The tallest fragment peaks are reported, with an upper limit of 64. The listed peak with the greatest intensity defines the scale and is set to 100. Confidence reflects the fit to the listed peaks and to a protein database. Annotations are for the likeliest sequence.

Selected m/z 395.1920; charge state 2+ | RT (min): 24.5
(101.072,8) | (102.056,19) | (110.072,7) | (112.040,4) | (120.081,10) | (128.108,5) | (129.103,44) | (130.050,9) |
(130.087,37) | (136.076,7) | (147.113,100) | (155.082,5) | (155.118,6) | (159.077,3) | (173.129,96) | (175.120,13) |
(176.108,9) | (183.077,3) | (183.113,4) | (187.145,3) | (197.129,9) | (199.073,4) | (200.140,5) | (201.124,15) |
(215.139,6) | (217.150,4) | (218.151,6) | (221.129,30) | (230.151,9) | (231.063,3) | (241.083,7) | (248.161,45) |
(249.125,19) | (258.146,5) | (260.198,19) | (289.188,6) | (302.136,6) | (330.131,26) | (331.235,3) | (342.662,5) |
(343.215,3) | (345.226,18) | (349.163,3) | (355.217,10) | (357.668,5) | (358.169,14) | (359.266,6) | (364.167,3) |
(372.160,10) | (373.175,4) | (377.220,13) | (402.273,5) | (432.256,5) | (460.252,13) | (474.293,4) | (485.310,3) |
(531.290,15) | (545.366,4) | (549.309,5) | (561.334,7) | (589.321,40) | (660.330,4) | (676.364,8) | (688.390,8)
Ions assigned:
* 175.120 = y1
* 345.226 = y3
* 460.252 = y4
* 531.290 = y5
* 660.330 = y6
* 130.050 = b1
* 330.131 = b3
* 241.083 = b2-H2O
* 102.056 = a1
* 302.136 = a3
ID: [+42.0106]-SEADGLR
Est. probability: 0.99
Not ruled out: -
Mods: acetylation on the N-terminus; Error: +3.8 ppm; Backbone bonds with an ion: 5 of 6; Protein: Adipocyte plasma membrane-associated protein (APMAP, Q9HDC9); Residues: 2-8; Residues whose order the peaks leave open: G5-L6

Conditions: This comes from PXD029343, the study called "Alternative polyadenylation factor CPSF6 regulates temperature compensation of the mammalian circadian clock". Sample species: Homo sapiens. Sample conditions: strain: U-2 OS; material: cells. The enzyme used for digestion was trypsin. Spectra were recorded on Q Exactive HF using HCD fragmentation.